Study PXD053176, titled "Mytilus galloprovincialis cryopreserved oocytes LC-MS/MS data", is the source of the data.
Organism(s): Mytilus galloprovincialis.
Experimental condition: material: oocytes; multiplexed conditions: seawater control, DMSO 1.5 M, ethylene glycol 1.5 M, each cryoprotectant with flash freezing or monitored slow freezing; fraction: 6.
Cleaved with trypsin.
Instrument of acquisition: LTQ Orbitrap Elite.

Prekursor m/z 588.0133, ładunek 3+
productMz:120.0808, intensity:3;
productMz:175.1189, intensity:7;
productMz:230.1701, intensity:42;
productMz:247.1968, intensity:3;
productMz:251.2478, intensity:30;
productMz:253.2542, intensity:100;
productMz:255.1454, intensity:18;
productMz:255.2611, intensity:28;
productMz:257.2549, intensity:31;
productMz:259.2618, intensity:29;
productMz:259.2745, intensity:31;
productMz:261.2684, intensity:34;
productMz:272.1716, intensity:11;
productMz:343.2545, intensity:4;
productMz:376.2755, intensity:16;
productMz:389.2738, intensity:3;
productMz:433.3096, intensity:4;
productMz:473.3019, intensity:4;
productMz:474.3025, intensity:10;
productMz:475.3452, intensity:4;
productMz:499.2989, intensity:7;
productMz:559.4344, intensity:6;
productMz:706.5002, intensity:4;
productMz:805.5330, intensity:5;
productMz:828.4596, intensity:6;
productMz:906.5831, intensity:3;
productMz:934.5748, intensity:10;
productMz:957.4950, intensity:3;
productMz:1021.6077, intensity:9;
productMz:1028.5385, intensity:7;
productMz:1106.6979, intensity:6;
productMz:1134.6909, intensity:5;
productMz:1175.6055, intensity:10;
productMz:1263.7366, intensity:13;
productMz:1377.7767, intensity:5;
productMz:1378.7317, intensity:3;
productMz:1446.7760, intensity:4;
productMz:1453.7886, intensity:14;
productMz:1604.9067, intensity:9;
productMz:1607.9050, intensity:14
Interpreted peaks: 175.1189 -> y1 +R | 272.1716 -> y2 +P | 499.2989 -> y4 +NL | 828.4596 -> y7 +SLE | 957.4950 -> y8 +E | 1028.5385 -> y9 +A | 1175.6055 -> y10 +F | 805.5330 -> b3 +[TMT6plex]-K[TMT6plex]FA | 934.5748 -> b4 +E | 1021.6077 -> b5 +S | 1134.6909 -> b6 +L | 1263.7366 -> b7 +E | 1377.7767 -> b8 +N | 255.1454 -> y2-NH3 | 559.4344 -> a1 | 706.5002 -> a2 | 906.5831 -> a4 | 1106.6979 -> a6 | 120.0808 -> imm. F | 230.1701 -> intact tag
Top candidate: [TMT6plex]-K[TMT6plex]FAESLENLPR - 99%
Formula: C74[13C]8H134N18[15N]2O22 | Theoretical neutral mass: 1761.0191 Da | Share of listed intensity explained: 32% | Cleavages seen: 10 of 10 | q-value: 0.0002 | Stretches of unproven order: none